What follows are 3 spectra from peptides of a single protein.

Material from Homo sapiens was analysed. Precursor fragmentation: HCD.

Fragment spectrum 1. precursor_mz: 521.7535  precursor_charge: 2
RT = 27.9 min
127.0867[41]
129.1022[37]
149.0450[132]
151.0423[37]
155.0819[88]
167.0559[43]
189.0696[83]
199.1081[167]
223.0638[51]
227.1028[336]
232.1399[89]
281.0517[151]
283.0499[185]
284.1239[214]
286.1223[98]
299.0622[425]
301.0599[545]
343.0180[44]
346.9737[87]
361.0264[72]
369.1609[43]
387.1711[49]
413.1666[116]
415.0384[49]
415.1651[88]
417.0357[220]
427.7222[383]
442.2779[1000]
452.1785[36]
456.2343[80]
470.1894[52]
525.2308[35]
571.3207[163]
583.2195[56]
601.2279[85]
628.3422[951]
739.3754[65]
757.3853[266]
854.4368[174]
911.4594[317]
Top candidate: MGPEGQ[+0.9840]PLGR - 99%
Annotation:
127.0867[41] (int GP-CO)
129.1022[37] (unknown)
149.0450[132] (unknown)
151.0423[37] (unknown)
155.0819[88] (int GP)
167.0559[43] (unknown)
189.0696[83] (b2)
199.1081[167] (int PE-CO)
223.0638[51] (unknown)
227.1028[336] (int PE)
232.1399[89] (y2)
281.0517[151] (unknown)
283.0499[185] (unknown)
284.1239[214] (int GPE)
286.1223[98] (b3)
299.0622[425] (unknown)
301.0599[545] (unknown)
343.0180[44] (unknown)
346.9737[87] (unknown)
361.0264[72] (unknown)
369.1609[43] (unknown)
387.1711[49] (a4)
413.1666[116] (int PEGQ[+0.9840])
415.0384[49] (unknown)
415.1651[88] (b4)
417.0357[220] (unknown)
427.7222[383] (y8²⁺)
442.2779[1000] (y4)
452.1785[36] (unknown)
456.2343[80] (y9²⁺)
470.1894[52] (unknown)
525.2308[35] (unknown)
571.3207[163] (y5)
583.2195[56] (b6-H2O)
601.2279[85] (b6)
628.3422[951] (y6)
739.3754[65] (y7-H2O)
757.3853[266] (y7)
854.4368[174] (y8)
911.4594[317] (y9)

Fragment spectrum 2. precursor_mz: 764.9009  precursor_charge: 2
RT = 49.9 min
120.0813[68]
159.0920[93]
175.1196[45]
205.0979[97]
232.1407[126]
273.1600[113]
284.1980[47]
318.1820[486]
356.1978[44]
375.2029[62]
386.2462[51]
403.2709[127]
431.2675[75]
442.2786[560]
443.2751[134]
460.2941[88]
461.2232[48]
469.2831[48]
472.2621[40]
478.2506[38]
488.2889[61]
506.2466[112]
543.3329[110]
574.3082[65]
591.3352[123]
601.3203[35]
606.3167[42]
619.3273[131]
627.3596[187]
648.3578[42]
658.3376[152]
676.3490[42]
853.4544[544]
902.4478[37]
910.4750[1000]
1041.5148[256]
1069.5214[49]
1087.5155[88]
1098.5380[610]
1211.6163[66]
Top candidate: FGLLGMGPEGQPLGR - 99%
Annotation:
120.0813[68] (imm. F)
159.0920[93] (unknown)
175.1196[45] (y1)
205.0979[97] (b2)
232.1407[126] (y2)
273.1600[113] (unknown)
284.1980[47] (int GLL)
318.1820[486] (b3)
356.1978[44] (unknown)
375.2029[62] (unknown)
386.2462[51] (unknown)
403.2709[127] (a4)
431.2675[75] (b4)
442.2786[560] (y4)
443.2751[134] (unknown)
460.2941[88] (a5)
461.2232[48] (unknown)
469.2831[48] (unknown)
472.2621[40] (unknown)
478.2506[38] (unknown)
488.2889[61] (b5)
506.2466[112] (unknown)
543.3329[110] (unknown)
574.3082[65] (unknown)
591.3352[123] (a6)
601.3203[35] (b6-H2O)
606.3167[42] (y12²⁺)
619.3273[131] (b6)
627.3596[187] (y6)
648.3578[42] (a7)
658.3376[152] (b7-H2O)
676.3490[42] (b7)
853.4544[544] (y8)
902.4478[37] (b9)
910.4750[1000] (y9)
1041.5148[256] (y10)
1069.5214[49] (b11-H2O)
1087.5155[88] (b11)
1098.5380[610] (y11)
1211.6163[66] (y12)

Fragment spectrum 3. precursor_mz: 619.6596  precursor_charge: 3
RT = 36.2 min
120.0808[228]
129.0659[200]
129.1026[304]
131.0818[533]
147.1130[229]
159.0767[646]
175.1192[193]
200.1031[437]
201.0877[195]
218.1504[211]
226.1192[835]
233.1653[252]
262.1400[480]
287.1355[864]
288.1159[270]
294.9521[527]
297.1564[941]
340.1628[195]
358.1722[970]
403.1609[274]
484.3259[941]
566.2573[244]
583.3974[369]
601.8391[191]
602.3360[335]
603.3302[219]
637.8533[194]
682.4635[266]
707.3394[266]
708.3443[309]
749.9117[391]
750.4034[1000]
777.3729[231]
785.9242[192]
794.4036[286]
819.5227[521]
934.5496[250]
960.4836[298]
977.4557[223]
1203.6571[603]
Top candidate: SAQAPQAPGDN[+0.9840]HVVPVLR - 99%
Annotation:
120.0808[228] (unknown)
129.0659[200] (unknown)
129.1026[304] (unknown)
131.0818[533] (a2)
147.1130[229] (unknown)
159.0767[646] (b2)
175.1192[193] (y1)
200.1031[437] (int AQ)
201.0877[195] (unknown)
218.1504[211] (unknown)
226.1192[835] (int PQ)
233.1653[252] (unknown)
262.1400[480] (unknown)
287.1355[864] (b3)
288.1159[270] (unknown)
294.9521[527] (unknown)
297.1564[941] (int QAP)
340.1628[195] (b4-H2O)
358.1722[970] (b4)
403.1609[274] (unknown)
484.3259[941] (y4)
566.2573[244] (b6-NH3)
583.3974[369] (y5)
601.8391[191] (unknown)
602.3360[335] (y11²⁺)
603.3302[219] (unknown)
637.8533[194] (y12²⁺)
682.4635[266] (y6)
707.3394[266] (unknown)
708.3443[309] (unknown)
749.9117[391] (unknown)
750.4034[1000] (y14²⁺)
777.3729[231] (unknown)
785.9242[192] (y15²⁺)
794.4036[286] (unknown)
819.5227[521] (y7)
934.5496[250] (y8)
960.4836[298] (unknown)
977.4557[223] (unknown)
1203.6571[603] (y11)

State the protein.
Major vault protein (MVP, Q14764).

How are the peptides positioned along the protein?
FGLLGMGPEGQPLGR (846-860), MGPEGQPLGR (851-860), SAQAPQAPGDNHVVPVLR (876-893).

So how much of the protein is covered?
covered=33; length=893 residues; coverage=4%